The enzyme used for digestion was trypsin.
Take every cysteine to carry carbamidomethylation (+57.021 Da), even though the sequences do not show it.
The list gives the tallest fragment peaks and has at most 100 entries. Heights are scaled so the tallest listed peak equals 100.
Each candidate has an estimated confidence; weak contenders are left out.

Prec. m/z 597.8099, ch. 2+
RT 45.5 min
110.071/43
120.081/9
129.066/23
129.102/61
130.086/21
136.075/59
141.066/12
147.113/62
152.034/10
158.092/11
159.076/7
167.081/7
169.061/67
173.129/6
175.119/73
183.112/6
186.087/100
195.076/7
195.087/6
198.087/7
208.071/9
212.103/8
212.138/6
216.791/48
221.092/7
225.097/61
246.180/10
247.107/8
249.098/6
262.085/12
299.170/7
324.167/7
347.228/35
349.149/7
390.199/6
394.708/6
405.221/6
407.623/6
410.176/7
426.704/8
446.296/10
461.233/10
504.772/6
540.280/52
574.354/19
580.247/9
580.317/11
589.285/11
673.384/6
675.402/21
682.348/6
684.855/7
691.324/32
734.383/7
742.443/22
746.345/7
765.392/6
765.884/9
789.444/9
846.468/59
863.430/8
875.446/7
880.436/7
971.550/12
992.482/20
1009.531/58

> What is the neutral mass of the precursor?
It comes to 1193.605 Da, via (m/z − 1.00728) × 2.

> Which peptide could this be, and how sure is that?
  GQYGNTQVTVK	0.99

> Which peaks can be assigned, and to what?
147.113 is y1; 246.180 is y2; 347.228 is y3; 446.296 is y4; 574.354 is y5; 675.402 is y6; 789.444 is y7; 846.468 is y8; 1009.531 is y9; 186.087 is b2; 349.149 is b3; 129.102 is y1-H2O; 130.086 is y1-NH3; 169.061 is b2-NH3; 158.092 is a2; 221.092 is int(YG); 136.075 is Y immonium

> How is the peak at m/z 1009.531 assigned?
The signal at m/z 1009.531 corresponds to y9, namely the last 9 residues (YGNTQVTVK), charge 1+.

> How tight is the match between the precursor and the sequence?
Compared with the calculated m/z (597.8093), the error amounts to +1.0 ppm.

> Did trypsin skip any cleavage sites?
No.

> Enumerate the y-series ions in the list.
y1, y2, y3, y4, y5, y6, y7, y8 and y9.